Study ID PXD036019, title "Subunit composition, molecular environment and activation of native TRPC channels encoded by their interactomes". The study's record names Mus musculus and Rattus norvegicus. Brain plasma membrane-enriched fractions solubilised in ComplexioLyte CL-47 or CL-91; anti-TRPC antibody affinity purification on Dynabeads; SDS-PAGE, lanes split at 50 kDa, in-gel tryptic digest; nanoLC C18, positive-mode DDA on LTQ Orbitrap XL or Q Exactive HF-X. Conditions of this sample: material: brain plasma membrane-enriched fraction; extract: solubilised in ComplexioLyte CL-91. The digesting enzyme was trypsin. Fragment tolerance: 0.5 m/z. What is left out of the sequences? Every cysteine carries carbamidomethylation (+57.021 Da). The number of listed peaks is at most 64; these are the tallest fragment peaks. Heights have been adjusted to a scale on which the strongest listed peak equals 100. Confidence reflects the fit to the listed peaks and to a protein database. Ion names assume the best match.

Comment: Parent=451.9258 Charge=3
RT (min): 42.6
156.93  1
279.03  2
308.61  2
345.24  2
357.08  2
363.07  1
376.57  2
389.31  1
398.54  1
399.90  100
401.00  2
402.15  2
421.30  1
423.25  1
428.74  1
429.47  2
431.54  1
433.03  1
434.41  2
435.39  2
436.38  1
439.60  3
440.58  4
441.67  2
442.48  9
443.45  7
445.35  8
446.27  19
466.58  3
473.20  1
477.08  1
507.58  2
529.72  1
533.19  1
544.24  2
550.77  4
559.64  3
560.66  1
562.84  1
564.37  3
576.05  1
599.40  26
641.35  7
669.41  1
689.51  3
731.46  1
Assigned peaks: 402.15 = y3; 641.35 = y6; 466.58 = y9++; 550.77 = y11++; 599.40 = y12++; 446.27 = precursor-H2O+++
Best match: GVPPAPPPPAAVQR
Confidence in the match: firm, 99%
Close rivals: nothing close
PTMs: none
Chemical formula: C62H100N18O16
Precursor error: -0.7 ppm
Intensity explained: 25%
Cleavages seen: 5 of 13